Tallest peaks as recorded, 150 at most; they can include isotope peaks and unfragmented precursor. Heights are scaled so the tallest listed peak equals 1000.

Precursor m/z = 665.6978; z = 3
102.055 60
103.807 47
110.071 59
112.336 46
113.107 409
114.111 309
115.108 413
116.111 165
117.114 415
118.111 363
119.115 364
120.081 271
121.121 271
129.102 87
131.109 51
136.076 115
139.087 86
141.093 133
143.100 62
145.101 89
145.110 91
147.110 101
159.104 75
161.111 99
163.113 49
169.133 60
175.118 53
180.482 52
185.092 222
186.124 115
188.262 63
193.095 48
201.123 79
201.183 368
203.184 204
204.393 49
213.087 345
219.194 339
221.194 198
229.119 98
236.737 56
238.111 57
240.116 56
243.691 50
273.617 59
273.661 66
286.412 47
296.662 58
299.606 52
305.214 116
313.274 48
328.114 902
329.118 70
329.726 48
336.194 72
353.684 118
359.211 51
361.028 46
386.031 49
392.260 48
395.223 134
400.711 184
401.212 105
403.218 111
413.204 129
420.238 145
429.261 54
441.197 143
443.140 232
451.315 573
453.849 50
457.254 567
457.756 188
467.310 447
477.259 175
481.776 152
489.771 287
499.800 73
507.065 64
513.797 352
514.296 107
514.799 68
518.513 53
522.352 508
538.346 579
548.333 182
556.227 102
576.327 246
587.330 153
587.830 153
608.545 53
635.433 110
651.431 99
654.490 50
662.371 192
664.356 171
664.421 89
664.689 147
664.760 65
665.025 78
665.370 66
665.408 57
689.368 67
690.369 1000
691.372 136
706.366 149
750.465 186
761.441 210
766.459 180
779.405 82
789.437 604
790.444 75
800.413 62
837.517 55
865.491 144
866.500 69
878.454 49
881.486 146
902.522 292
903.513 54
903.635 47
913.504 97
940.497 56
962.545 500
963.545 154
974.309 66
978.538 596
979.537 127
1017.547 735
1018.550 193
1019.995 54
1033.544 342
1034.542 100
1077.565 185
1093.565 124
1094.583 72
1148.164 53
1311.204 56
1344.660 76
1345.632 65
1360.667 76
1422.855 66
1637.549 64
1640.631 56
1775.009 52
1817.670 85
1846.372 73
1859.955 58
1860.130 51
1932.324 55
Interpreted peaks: 451.315 -> y1 +K[iTRAQ8plex], 522.352 -> y2 +A, 635.433 -> y3 +L, 750.465 -> y4 +D, 865.491 -> y5 +D, 978.538 -> y6 +P[Oxidation], 489.771 -> y6 2+, 1093.565 -> y7 +D, 420.238 -> b1 +[iTRAQ8plex]-D, 477.259 -> b2 +G, 576.327 -> b3 +V, 690.369 -> b4 +N, 789.437 -> b5 +V, 902.522 -> b6 +L, 1017.547 -> b7 +D, 548.333 -> a3, 662.371 -> a4, 761.441 -> a5, 305.214 -> intact tag, 113.107 -> reporter ion, 114.111 -> reporter ion, 115.108 -> reporter ion, 116.111 -> reporter ion, 117.114 -> reporter ion, 118.111 -> reporter ion, 119.115 -> reporter ion, 121.121 -> reporter ion, 691.372 -> b4 M+1, 790.444 -> b5 M+1, 866.500 -> y5 M+1, 903.513 -> b6 M+1, 979.537 -> y6 M+1, 1018.550 -> b7 M+1, 1094.583 -> y7 M+1
Plausible peptides:
1. [iTRAQ8plex]-DGVNVLDP[Oxidation]DDLAK[iTRAQ8plex]	0.99
Chemical formula: C72[13C]14H143N21[15N]2O30 | Theoretical neutral mass: 1994.0782 Da | Observed mass: 1994.072 Da | Order not fixed by the main ion series: none

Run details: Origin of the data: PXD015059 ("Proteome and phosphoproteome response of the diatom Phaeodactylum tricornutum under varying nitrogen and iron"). Sample source (organism): Phaeodactylum tricornutum. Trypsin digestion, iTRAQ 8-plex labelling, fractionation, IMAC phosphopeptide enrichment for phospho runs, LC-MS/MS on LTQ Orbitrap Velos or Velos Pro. Sample details: material: cells; fraction: fraction 1. Run on LTQ Orbitrap Velos.